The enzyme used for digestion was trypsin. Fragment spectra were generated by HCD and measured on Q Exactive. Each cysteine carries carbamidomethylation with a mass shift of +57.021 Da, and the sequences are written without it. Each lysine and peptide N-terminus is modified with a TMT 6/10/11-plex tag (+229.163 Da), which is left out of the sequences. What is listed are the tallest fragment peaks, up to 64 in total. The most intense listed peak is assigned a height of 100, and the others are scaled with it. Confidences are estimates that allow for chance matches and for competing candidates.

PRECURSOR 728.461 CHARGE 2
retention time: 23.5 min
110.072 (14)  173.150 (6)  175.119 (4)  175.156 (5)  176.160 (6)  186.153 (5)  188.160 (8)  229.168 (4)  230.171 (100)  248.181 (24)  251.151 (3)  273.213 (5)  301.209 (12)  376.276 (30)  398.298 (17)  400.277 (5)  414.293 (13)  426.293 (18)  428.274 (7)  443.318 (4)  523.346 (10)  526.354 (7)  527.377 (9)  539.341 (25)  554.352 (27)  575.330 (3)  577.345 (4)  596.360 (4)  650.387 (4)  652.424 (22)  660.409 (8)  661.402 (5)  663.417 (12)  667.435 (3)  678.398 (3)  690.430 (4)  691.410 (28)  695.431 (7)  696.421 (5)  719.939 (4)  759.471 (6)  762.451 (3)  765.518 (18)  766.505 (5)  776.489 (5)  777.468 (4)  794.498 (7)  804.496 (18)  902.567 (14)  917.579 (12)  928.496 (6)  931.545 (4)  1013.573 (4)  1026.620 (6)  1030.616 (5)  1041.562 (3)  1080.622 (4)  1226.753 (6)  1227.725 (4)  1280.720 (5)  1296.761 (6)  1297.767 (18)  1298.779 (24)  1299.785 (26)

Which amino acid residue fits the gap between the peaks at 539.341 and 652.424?
The spacing comes out at 113.083. That corresponds to leucine or isoleucine (L/I), residue mass 113.084.

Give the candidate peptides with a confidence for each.
PVQHLIYK
Match confidence: 99%
Competing matches: nothing close

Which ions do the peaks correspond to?
immonium H = 110.072, tag ion = 230.171, y1 = 376.276, a2 = 398.298, b2 = 426.293, a3 = 526.354, y2 = 539.341, b3 = 554.352, y3 = 652.424, a4 = 663.417, b4 = 691.410, prec-NH3^2 = 719.939, b5 = 804.496, y5 = 902.567, b6 = 917.579, y6 = 1030.616

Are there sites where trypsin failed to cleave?
It has none.

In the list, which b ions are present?
b2, b3, b4, b5 and b6.

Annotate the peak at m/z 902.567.
It is y5 at m/z 902.567: the last 5 residues (HLIYK), charge 1+.